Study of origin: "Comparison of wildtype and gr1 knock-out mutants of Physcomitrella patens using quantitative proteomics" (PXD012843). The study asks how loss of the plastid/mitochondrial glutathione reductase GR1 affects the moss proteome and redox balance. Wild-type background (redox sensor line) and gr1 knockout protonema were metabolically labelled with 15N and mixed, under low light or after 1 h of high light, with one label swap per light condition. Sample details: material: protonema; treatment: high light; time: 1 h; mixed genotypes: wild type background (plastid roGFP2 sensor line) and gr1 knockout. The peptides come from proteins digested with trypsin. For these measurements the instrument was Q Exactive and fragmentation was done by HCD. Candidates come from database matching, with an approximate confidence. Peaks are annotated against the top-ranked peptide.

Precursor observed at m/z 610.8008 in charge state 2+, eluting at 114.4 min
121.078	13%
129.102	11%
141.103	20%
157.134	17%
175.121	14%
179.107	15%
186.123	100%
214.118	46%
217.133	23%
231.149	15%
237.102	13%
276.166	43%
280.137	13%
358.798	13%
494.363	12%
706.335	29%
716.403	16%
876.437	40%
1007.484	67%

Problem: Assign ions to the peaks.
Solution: 175.121 = y1 +R, 276.166 = y2 +T, 706.335 = y6, 876.437 = y8 +GI, 1007.484 = y9 +M, 214.118 = b2 +NV, 186.123 = a2

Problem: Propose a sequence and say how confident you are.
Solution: NVMGISDIDTR (99%)

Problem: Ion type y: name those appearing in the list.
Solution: y1, y2, y6, y8 and y9.

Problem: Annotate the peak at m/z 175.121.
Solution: m/z 175.121 is labelled y1, which refers to the last residue (R), charge 1+.

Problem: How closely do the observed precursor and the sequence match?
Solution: Error in ppm: +0.3 (calculated m/z 610.8006).